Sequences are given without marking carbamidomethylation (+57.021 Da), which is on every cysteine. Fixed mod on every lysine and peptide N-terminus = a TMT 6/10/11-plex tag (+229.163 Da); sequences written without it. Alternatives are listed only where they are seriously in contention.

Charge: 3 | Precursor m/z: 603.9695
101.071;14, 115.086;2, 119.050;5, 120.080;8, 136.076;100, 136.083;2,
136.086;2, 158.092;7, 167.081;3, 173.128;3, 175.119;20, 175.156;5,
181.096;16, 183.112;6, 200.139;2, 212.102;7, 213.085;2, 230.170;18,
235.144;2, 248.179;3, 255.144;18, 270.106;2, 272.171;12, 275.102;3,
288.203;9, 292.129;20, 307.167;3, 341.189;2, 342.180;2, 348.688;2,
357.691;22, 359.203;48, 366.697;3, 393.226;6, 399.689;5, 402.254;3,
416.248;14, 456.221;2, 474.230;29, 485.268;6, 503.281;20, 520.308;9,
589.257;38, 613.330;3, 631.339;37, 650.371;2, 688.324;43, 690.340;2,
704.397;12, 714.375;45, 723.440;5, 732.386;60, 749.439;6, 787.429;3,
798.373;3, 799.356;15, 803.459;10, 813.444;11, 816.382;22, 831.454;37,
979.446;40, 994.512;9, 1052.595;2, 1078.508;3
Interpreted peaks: 175.119 is y1 +R; 272.171 is y2 +P; 359.203 is y3 +S; 474.230 is y4 +D; 589.257 is y5 +D; 688.324 is y6 +V; 816.382 is y7 +Q; 979.446 is y8 +Y; 1078.508 is y9 +V; 416.248 is b1 +W; 503.281 is b2 +S; 631.339 is b3 +Q; 732.386 is b4 +T; 831.454 is b5 +V; 994.512 is b6 +Y; 158.092 is y1-NH3; 255.144 is y2-NH3; 341.189 is y3-H2O; 342.180 is y3-NH3; 456.221 is y4-H2O; 798.373 is y7-H2O; 799.356 is y7-NH3; 399.689 is y7-H2O++; 485.268 is b2-H2O; 613.330 is b3-H2O; 714.375 is b4-H2O; 813.444 is b5-H2O; 803.459 is a5; 292.129 is int YQ; 101.071 is imm Q; 136.076 is imm Y; 230.170 is cleaved tag
Ranking:
* WSQTVYQVDDSPR, 99%
Modified residues: only the fixed ones
Molecular formula: C77[13C]4H121N20[15N]O26
Monoisotopic mass: 1808.8896 Da
Precursor error: -1.6 ppm
Bonds covered: 12 of 12
Order not fixed by the main ion series: none

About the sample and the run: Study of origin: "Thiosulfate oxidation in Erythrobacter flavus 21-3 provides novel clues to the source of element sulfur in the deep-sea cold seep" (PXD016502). Organism of origin: Qipengyuania flava. Enzymatic digestion was performed using trypsin. Which instrument and fragmentation? Q Exactive Plus and HCD.